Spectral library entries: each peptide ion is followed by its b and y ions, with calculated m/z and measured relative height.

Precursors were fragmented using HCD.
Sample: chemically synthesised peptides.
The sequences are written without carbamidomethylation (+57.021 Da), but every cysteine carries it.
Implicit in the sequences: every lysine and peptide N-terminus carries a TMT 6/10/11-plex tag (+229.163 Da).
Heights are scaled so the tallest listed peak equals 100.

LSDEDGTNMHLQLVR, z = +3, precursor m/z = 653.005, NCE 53
175.119	62	y1
274.187	14	y2
343.254	45	b1
387.271	10	y3
430.286	24	b2
515.330	19	y4
545.313	100	b3
628.414	28	y5
674.356	28	b4
765.473	7	y6
789.383	33	b5
846.404	16	b6
947.452	3	b7
1061.495	7	b8

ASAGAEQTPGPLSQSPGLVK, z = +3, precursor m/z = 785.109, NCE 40
301.207	30	b1
376.276	100	y1
388.239	18	b2
459.276	19	b3
475.344	37	y2
516.298	39	b4
587.335	51	b5
588.428	13	y3
645.450	20	y4
716.378	53	b6
742.502	71	y5
829.534	27	y6
844.436	52	b7
945.484	27	b8
957.593	6	y7
1044.625	13	y8
1099.558	6	b10

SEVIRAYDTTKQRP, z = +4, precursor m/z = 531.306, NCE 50
116.071	24	y1
253.168	12	y4+++
272.172	5	y2
317.202	20	b1
379.248	2	y4++
400.230	7	y3
407.753	17	b5++
429.772	4	y5++
443.271	6	b6++
446.245	100	b2
480.295	20	y6++
524.803	7	b7++
537.809	4	y7++
545.313	67	b3
574.998	4	b11+++
582.317	48	b8++
619.341	8	y8++
632.840	4	b9++
654.859	6	y9++
658.397	13	b4
683.364	4	b10++
1163.626	2	b8

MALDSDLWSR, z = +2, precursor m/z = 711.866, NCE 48
175.119	100	y1
262.151	30	y2
361.211	91	b1
432.248	73	b2
448.230	14	y3
545.332	28	b3
561.314	93	y4
660.359	53	b4
676.341	2	y5
747.391	10	b5
763.373	31	y6
862.418	79	b6
878.400	4	y7
975.502	3	b7
991.484	1	y8
1062.521	3	y9
1248.613	2	b9

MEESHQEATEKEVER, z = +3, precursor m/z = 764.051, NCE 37
175.119	100	y1
361.211	23	b1
403.230	26	y3
422.197	24	b5++
445.269	28	y5++
486.226	28	b6++
490.253	33	b2
550.748	25	b7++
595.833	21	y8++
619.296	59	b3
660.354	14	y9++
706.328	65	b4
724.383	18	y10++
792.913	17	y11++
836.429	32	y12++
843.387	54	b5
944.462	29	b12++
965.471	29	y14++
1058.517	62	b14++
1190.658	25	y8
1319.700	18	y9
1447.759	22	y10

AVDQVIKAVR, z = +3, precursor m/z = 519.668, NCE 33
175.119	48	y1
274.187	2	y2
301.207	8	b1
351.745	2	y4++
400.276	4	b2
408.287	3	y5++
457.821	2	y6++
515.303	48	b3
521.850	100	y7++
579.364	5	y8++
606.889	13	b7++
628.898	7	y9++
642.408	20	b8++
643.361	10	b4
691.942	30	b9++
742.430	5	b5
815.566	1	y5

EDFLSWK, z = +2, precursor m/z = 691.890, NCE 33
359.213	34	b1
376.276	41	y1
474.240	100	b2
562.355	31	y2
621.308	32	b3
649.387	54	y3
734.392	39	b4
762.471	22	y4
821.424	21	b5
909.540	46	y5
1007.504	9	b6
1024.567	19	y6

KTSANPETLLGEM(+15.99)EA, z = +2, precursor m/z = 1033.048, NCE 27
219.098	3	y2
366.133	49	y3
495.176	5	y4
552.197	18	y5
587.428	14	b1
593.845	25	b7++
644.369	67	b8++
665.281	32	y6
688.476	6	b2
700.911	100	b9++
757.453	87	b10++
775.508	5	b3
778.365	10	y7
785.964	33	b11++
846.545	14	b4
850.485	66	b12++
879.413	5	y8
924.003	25	b13++
960.588	61	b5
988.524	25	b14++
1057.641	1	b6
1105.508	12	y10
1186.683	16	b7
1219.551	1	y11
1287.731	14	b8
1400.815	19	b9
1513.899	18	b10
1570.921	4	b11
1699.963	4	b12

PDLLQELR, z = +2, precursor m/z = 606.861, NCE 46
175.119	78	y1
288.203	69	y2
417.246	7	y3
442.250	100	b2
545.304	7	y4
555.334	71	b3
658.388	7	y5
668.418	41	b4
771.472	48	y6
796.477	20	b5
886.499	7	y7
925.519	9	b6

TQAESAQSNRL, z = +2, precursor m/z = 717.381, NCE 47
288.203	15	y2
331.218	74	b1
402.246	18	y3
459.276	90	b2
489.278	20	y4
530.314	73	b3
617.337	7	y5
651.834	11	b10++
659.356	100	b4
688.374	13	y6
746.388	93	b5
775.406	36	y7
817.425	48	b6
904.448	10	y8
945.484	21	b7
975.485	18	y9
1103.544	15	y10
1146.559	18	b9

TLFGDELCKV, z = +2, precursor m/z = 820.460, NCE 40
331.218	100	b1
444.302	84	b2
475.344	38	y2
591.370	38	b3
635.375	36	y3
648.392	20	b4
748.459	22	y4
763.419	89	b5
877.501	28	y5
892.461	52	b6
1005.545	21	b7
1049.550	25	y7

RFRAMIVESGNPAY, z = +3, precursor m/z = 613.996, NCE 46
182.081	56	y1
253.118	20	y2
345.224	5	b3++
350.171	18	y3
380.743	10	b4++
386.271	22	b1
446.263	43	b5++
502.805	57	b6++
552.339	40	b7++
616.860	86	b8++
660.376	31	b9++
688.887	56	b10++
745.909	100	b11++
1004.602	4	b6

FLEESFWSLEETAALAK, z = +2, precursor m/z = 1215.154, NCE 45
376.276	37	y1
377.239	100	b1
447.313	28	y2
490.323	42	b2
560.397	13	y3
619.365	74	b3
631.434	11	y4
702.471	7	y5
748.408	62	b4
803.519	5	y6
835.440	60	b5
982.508	26	b6
1168.588	11	b7
1255.620	6	b8

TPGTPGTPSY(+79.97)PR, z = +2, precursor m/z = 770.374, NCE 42
175.119	17	y1
272.172	26	y2
331.218	100	b1
485.292	11	b3
515.201	5	y3
586.340	27	b4
602.233	2	y4
699.286	39	y5
740.414	6	b6
800.334	6	y6
841.462	7	b7
857.355	8	y7
954.408	26	y8
1025.547	3	b9
1209.530	13	y11